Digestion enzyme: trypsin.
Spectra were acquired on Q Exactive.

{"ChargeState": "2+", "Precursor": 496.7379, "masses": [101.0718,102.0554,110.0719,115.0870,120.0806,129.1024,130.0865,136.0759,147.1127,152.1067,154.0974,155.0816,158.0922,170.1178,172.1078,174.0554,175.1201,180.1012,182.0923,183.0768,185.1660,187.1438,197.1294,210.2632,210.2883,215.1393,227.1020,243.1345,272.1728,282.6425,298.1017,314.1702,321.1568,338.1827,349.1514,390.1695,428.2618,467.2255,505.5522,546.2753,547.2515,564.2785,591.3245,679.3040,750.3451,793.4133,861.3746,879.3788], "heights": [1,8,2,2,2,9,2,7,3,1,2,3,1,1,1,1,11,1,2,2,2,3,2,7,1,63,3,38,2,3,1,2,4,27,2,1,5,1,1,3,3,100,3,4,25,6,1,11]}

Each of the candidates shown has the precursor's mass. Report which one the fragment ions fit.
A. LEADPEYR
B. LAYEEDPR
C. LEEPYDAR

(A)
The counts of b and y ions that match are 10 for A, 3 for B and 4 for C.

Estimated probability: 99%
Fragment ions: 175.1201 y1 | 338.1827 y2 | 467.2255 y3 | 564.2785 y4 | 282.6425 y4++ | 679.3040 y5 | 750.3451 y6 | 879.3788 y7 | 243.1345 b2 | 314.1702 b3 | 158.0922 y1-NH3 | 321.1568 y2-NH3 | 547.2515 y4-NH3 | 861.3746 y7-H2O | 215.1393 a2 | 227.1020 int. PE | 390.1695 int. PEY | 102.0554 immonium E | 136.0759 immonium Y